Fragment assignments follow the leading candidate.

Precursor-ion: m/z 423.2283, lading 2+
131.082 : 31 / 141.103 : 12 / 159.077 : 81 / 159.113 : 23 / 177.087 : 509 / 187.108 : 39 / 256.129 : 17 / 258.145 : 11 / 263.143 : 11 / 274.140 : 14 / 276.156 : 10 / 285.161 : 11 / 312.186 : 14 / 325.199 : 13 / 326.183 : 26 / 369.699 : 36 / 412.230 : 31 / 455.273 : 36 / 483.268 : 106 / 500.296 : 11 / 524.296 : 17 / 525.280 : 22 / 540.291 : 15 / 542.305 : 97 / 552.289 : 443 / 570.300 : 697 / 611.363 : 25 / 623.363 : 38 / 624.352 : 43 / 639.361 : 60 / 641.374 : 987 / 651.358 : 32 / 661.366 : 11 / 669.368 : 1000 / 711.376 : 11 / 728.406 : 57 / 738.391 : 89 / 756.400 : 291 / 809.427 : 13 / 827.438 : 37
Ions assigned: 159.077 y2-H2O; 159.113 int SV-CO; 177.087 y2; 187.108 int SV; 256.129 int PAS; 258.145 y3-H2O; 274.140 int SVS; 276.156 y3; 325.199 b3; 326.183 b7-H2O++; 369.699 b8-H2O++; 412.230 b4; 455.273 a5; 483.268 b5; 542.305 a6; 552.289 b6-H2O; 570.300 b6; 641.374 a7; 651.358 b7-H2O; 669.368 b7; 728.406 a8; 738.391 b8-H2O; 756.400 b8
Peptide matches:
#1 RPASASVSA | 99%
Modified residues: none
Molecular formula: C34H60N12O13
Precursor error: +2.1 ppm
Share of listed intensity explained: 92%
Backbone bonds with an ion: 6 of 8
Organism: Homo sapiens
Observed mass: 844.442 Da
Order not shown by the fragments: R1-A3

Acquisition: Sample species: Homo sapiens. Data were acquired on peptides that had not been treated with a protease. The spectra were recorded on Orbitrap Ascend.